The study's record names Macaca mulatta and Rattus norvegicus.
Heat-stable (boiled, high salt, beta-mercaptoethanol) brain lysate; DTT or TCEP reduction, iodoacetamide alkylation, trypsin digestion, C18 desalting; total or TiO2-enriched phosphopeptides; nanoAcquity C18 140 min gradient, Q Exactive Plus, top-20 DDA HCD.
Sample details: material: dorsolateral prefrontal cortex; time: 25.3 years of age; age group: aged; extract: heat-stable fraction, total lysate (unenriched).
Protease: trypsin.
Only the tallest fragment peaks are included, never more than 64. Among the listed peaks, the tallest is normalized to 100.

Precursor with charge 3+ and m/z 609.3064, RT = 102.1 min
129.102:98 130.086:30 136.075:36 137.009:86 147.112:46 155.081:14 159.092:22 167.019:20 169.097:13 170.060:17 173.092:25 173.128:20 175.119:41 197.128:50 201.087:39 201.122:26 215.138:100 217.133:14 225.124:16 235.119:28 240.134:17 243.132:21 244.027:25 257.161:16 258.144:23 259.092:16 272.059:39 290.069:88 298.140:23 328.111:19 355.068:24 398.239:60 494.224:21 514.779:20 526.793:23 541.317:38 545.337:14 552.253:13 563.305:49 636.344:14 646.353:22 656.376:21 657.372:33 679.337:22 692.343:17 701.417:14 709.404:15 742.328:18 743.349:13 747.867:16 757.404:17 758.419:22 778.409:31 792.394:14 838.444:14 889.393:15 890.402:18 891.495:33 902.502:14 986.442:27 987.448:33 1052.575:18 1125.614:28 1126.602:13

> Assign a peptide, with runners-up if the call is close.
* ELAEEEPHLVEQFQK, probability 99%

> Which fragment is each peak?
y1 at 147.112; y5 at 679.337; y6 at 778.409; y7 at 891.495; y8++ at 514.779; y9 at 1125.614; y9++ at 563.305; y11++ at 692.343; y13++ at 792.394; b2 at 243.132; y1-H2O at 129.102; y1-NH3 at 130.086; y2-H2O at 257.161; y2-NH3 at 258.144; y12-H2O++ at 747.867; b2-H2O at 225.124; a2 at 215.138

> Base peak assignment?
That peak, m/z 215.138, is a2: the first 2 residues (EL), charge 1+, minus CO.

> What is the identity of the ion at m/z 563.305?
Peak m/z 563.305 -> y9++: the last 9 residues (PHLVEQFQK), charge 2+.

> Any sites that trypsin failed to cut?
Zero missed sites.

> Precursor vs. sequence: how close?
The m/z should be 609.3037 in theory, so the error is +4.4 ppm.